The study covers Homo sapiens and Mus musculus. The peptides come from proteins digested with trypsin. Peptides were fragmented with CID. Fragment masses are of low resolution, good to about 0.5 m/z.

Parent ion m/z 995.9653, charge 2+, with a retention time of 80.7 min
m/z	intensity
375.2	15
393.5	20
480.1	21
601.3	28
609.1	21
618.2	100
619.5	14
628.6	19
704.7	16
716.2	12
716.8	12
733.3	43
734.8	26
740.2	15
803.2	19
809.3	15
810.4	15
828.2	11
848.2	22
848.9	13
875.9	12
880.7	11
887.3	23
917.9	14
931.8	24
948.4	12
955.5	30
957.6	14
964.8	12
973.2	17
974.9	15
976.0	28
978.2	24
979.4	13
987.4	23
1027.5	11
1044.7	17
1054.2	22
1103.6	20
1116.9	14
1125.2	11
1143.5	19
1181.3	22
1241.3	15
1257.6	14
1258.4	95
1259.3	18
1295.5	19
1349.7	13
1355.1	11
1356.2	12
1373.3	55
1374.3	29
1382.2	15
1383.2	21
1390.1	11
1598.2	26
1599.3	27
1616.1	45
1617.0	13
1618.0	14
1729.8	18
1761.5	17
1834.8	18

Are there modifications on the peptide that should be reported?
The answer is yes: a TMT 6/10/11-plex tag on the N-terminus.

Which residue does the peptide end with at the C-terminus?
It is arginine (R).

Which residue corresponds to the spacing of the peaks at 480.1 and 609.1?
Delta = 129.0; match: glutamate (E) (residue mass 129.0).

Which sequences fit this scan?
(+229.16)-YSESNFSVDDQDLSR (confidence 0.99)

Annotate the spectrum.
- 480.1: b2
- 609.1: b3
- 618.2: y5
- 716.2: y6-NH3
- 733.3: y6
- 848.2: y7
- 1143.5: b8
- 1181.3: y10
- 1241.3: b9-NH3
- 1258.4: b9
- 1259.3: b9 13C
- 1295.5: y11
- 1373.3: b10
- 1374.3: b10 13C